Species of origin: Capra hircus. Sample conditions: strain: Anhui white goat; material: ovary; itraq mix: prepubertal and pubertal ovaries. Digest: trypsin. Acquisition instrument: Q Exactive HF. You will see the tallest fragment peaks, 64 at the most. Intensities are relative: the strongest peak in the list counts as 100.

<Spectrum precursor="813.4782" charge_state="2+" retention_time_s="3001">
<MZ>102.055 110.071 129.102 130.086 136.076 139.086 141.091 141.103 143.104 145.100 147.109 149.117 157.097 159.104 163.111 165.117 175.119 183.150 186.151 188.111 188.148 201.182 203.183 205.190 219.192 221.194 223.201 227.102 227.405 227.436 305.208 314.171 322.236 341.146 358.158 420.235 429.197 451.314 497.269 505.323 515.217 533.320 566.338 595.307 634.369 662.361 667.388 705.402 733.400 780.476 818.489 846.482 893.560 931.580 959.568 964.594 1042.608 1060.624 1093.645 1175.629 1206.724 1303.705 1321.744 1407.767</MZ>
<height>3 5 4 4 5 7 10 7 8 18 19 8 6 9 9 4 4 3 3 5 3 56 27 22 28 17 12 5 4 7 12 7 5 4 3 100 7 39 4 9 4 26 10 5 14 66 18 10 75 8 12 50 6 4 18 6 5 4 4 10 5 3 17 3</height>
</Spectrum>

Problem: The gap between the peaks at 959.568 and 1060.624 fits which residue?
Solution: The distance between the peaks is 101.056, which fits the residue mass of threonine (T), 101.048.

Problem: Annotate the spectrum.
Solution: 451.31: y1; 566.34: y2; 667.39: y3; 780.48: y4; 893.56: y5; 964.59: y6; 1093.65: y7; 1206.72: y8; 420.24: b1; 533.32: b2; 662.36: b3; 733.40: b4; 846.48: b5; 959.57: b6; 1060.62: b7; 1175.63: b8; 1042.61: b7-H2O; 505.32: a2; 634.37: a3; 705.40: a4; 818.49: a5; 314.17: internal LEA; 102.06: imm(E)

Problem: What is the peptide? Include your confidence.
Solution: [iTRAQ8plex]-DLEALLTDK[iTRAQ8plex]
Conf.: 99%
Not ruled out: nothing close

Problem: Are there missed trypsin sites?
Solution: None present.

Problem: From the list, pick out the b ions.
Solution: b1, b2, b3, b4, b5, b6, b7 and b8.

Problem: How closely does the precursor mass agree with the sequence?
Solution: The computed m/z is 813.4821; the error is therefore -4.8 ppm.

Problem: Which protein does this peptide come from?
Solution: Phosphoglucomutase 5 (PGM5, A0A452DT03), residues 449 to 457; the same sequence is also encoded elsewhere (other genes: 1).